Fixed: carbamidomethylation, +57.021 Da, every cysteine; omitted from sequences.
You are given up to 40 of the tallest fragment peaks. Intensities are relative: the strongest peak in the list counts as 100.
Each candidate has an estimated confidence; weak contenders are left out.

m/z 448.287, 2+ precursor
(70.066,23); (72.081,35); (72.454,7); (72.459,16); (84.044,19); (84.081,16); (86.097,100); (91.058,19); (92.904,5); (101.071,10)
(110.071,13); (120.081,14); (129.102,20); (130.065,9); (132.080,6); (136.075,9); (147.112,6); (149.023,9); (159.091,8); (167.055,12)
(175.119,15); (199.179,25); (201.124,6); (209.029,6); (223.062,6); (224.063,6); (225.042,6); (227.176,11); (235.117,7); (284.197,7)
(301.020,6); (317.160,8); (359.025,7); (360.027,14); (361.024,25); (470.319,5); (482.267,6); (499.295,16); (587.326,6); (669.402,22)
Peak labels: 70.066 imm(P) | 86.097 imm(L/I) | 175.119 y1 | 199.179 a2 | 227.176 b2 | 284.197 b3 | 482.267 y4-NH3 | 499.295 y4 | 669.402 y6
Ranked matches:
  LIGLPLNR [98%]
Chemical formula: C41H74N12O10 | Intensity explained: 40% | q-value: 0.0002 | Protein: histidine kinase (NITMOv2_2680, A0A0K2GEP9) | Protein positions: 43-50 | Taxon: Nitrospira moscoviensis | Observed mass: 894.559 Da | Stretches of unproven order: P5-N7

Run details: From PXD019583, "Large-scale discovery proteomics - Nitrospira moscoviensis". Sampled organism(s): Nitrospira moscoviensis. Enzyme: trypsin. Analysis was carried out on Q Exactive.